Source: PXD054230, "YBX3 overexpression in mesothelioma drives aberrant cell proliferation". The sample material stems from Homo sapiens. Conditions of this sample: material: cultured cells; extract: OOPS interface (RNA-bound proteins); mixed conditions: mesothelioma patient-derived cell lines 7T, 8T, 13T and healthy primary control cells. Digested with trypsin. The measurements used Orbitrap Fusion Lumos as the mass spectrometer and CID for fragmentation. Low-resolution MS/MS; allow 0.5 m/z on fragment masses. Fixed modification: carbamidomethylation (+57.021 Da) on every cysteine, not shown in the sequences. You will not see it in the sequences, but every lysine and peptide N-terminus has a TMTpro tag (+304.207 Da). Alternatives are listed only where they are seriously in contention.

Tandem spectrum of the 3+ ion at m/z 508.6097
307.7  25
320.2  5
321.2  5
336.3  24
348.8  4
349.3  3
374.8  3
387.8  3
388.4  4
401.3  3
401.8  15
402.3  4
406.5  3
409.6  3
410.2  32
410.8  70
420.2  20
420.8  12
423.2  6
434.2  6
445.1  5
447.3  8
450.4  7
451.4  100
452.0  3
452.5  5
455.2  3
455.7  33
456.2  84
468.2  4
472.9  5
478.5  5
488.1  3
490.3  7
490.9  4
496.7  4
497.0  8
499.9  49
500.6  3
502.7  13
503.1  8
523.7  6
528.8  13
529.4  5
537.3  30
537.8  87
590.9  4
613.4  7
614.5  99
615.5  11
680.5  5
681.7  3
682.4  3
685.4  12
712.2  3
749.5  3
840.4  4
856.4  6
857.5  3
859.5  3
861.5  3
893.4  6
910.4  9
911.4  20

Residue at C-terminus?
Residue: lysine (K).

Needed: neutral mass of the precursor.
The value is 1522.807 Da, the product of (m/z − 1.00728) and 3.

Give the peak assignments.
451.4 -> y1 | 614.5 -> y2 | 455.7 -> b5²⁺ | 537.3 -> b6²⁺ or a2 | 307.7 -> y2²⁺ | 420.2 -> b4²⁺ | 502.7 -> p-H2O³⁺ | 528.8 -> y6²⁺ | 685.4 -> y3 | 615.5 -> y2+i | 910.4 -> b5 | 468.2 -> b1

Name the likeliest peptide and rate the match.
YPNCAYK
Posterior probability: 0.98

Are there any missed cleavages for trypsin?
None were missed.

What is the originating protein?
Ribonuclease pancreatic (RNASE1, P61823, Bos taurus), residues 118 to 124.